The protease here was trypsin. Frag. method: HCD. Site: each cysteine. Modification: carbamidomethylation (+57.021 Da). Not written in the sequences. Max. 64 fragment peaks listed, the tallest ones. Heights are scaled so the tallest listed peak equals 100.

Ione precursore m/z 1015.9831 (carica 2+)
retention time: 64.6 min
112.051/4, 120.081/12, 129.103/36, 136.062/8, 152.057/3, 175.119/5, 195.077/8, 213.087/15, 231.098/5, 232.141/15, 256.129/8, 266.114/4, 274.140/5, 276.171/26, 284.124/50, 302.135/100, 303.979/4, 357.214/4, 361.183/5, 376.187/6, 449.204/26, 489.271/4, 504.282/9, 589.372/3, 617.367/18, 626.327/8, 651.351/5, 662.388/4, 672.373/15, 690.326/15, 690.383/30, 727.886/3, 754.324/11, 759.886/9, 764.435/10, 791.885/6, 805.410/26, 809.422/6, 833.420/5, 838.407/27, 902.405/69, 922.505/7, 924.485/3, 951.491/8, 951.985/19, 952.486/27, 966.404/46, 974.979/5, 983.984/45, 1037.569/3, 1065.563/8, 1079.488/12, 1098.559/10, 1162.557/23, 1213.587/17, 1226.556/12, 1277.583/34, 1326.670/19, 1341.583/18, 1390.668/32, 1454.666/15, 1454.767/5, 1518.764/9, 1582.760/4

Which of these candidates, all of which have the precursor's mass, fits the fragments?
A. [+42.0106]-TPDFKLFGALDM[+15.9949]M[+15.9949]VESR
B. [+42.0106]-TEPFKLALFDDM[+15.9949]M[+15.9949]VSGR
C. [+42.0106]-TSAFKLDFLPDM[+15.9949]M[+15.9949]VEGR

C, [+42.0106]-TSAFKLDFLPDM[+15.9949]M[+15.9949]VEGR. Matched b and y ions by option: 2 for A, 2 for B and 18 for C.

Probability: 99%
Annotated peaks:
| m/z | ion |
|---|---|
| 302.14 | b3 |
| 902.41 | y8-CH4SO |
| 284.12 | b3-H2O |
| 966.40 | y8 |
| 983.98 | prec-CH4SO²⁺ |
| 1277.58 | y11-CH4SO |
| 1390.67 | y12-CH4SO |
| 690.38 | b6 |
| 952.49 | b8 |
| 805.41 | b7 |
| 449.20 | b4 |
| 276.17 | internal FK |
| 1162.56 | y10-CH4SO |
| 1341.58 | y11 |
| 690.33 | y6-CH4SO |
| 672.37 | b6-H2O |
| 213.09 | b2-H2O |
| 232.14 | y2 |
| 1454.67 | y12 |
| 1226.56 | y10 |
| 120.08 | imm F |
| 1079.49 | y9 |
| 754.32 | y6 |
| 1518.76 | y13-CH4SO |
| 759.89 | y13-CH4SO²⁺ |
| 504.28 | internal FKLD |
| 1065.56 | b9 |
| 376.19 | internal LDF |
| 791.89 | y13²⁺ |
| 274.14 | a3 |
| 361.18 | y3 |
| 175.12 | y1 |
| 231.10 | b2 |
| 1582.76 | y13 |
| 357.21 | internal KLD |
| 489.27 | internal LDFL |
| 662.39 | a6 |
| 924.49 | a8 |
| 1037.57 | a9 |